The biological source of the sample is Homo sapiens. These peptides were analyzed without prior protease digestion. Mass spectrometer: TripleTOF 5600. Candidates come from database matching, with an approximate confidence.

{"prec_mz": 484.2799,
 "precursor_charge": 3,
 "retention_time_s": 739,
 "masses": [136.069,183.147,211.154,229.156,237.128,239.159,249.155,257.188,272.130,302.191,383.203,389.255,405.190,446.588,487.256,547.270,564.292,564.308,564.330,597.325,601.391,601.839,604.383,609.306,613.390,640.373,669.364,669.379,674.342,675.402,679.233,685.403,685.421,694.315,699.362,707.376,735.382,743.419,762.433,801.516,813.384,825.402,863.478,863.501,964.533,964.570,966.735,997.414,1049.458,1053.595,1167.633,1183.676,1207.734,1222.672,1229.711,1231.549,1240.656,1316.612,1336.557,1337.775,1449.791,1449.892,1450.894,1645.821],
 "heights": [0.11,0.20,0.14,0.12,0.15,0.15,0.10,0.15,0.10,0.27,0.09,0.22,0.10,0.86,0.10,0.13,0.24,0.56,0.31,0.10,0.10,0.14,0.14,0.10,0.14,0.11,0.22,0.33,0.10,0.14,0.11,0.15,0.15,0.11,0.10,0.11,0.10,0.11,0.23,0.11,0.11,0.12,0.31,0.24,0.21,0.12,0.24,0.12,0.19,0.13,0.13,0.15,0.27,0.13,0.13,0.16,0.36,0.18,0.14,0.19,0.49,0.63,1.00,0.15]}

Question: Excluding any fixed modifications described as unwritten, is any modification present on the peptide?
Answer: No reportable modification.

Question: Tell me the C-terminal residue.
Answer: Residue: arginine (R).

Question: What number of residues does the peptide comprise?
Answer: Number of residues: 13.

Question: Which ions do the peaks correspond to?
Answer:
* 446.588 = y12+++
* 564.308 = y10++
* 669.379 = y12++
* 863.501 = y8+
* 762.433 = y7+
* 389.255 = y3+
* 964.533 = y9+
* 183.147 = a2+
* 675.402 = y6+
* 604.383 = y5+
* 1222.672 = y11-H2O+

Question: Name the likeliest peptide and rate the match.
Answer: LPIYTTSASKTIR
Conf.: 0.99